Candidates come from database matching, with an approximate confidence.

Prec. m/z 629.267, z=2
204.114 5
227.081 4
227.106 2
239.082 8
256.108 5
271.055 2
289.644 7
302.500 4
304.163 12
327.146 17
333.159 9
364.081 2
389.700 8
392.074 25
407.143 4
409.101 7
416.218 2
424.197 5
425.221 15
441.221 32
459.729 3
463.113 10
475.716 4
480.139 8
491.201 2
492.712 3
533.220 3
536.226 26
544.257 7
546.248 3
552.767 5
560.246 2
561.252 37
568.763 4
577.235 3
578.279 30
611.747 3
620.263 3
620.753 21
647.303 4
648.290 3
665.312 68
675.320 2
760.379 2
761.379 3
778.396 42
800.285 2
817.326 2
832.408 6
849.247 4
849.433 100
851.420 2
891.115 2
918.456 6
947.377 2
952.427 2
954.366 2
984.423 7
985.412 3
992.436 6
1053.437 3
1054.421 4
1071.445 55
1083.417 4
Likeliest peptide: WC(+119.00)ALSHHER
P(correct): 90%
Intensity explained: 76%
Bond coverage: 8 of 8
Source protein: Serotransferrin (TF, P02787)
Protein's organism: Homo sapiens
Measured neutral mass: 1256.519 Da
Order taken from the database: none
Matched peaks:
204.114 5 unknown
227.081 4 unknown
227.106 2 unknown
239.082 8 unknown
256.108 5 unknown
271.055 2 unknown
289.644 7 y4++
302.500 4 unknown
304.163 12 y2
327.146 17 unknown
333.159 9 y5++
364.081 2 unknown
389.700 8 y6++
392.074 25 unknown
407.143 4 int C(+119.00)AL
409.101 7 b2
416.218 2 y7-H2O++
424.197 5 y3-NH3
425.221 15 y7++
441.221 32 y3
459.729 3 unknown
463.113 10 unknown
475.716 4 unknown
480.139 8 b3
491.201 2 int SHHE
492.712 3 unknown
533.220 3 unknown
536.226 26 y8++
544.257 7 unknown
546.248 3 unknown
552.767 5 unknown
560.246 2 unknown
561.252 37 y4-NH3
568.763 4 unknown
577.235 3 unknown
578.279 30 y4
611.747 3 unknown
620.263 3 precursor-H2O++
620.753 21 precursor-NH3++
647.303 4 y5-H2O
648.290 3 y5-NH3
665.312 68 y5
675.320 2 unknown
760.379 2 y6-H2O
761.379 3 unknown
778.396 42 y6
800.285 2 unknown
817.326 2 unknown
832.408 6 y7-NH3
849.247 4 unknown
849.433 100 y7
851.420 2 unknown
891.115 2 unknown
918.456 6 unknown
947.377 2 unknown
952.427 2 unknown
954.366 2 b7
984.423 7 unknown
985.412 3 unknown
992.436 6 unknown
1053.437 3 y8-H2O
1054.421 4 y8-NH3
1071.445 55 y8
1083.417 4 b8

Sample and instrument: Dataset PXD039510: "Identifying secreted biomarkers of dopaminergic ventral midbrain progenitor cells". The biological source of the sample is Homo sapiens. Secreted proteins from human embryonic stem cell-derived caudal (dopaminergic) and rostral ventral midbrain progenitor cultures were compared by shotgun proteomics to find supernatant biomarkers for quality control of cell therapy products for Parkinson's disease. The two variants differ only by FGF8b addition at day 9 for the caudal condition; global supernatant and extracellular-vesicle enriched fractions were analysed. Conditions of this sample: method: label-free LC-MS/MS, Q Exactive HF-X. Digestion was done with trypsin. Frag. method: HCD.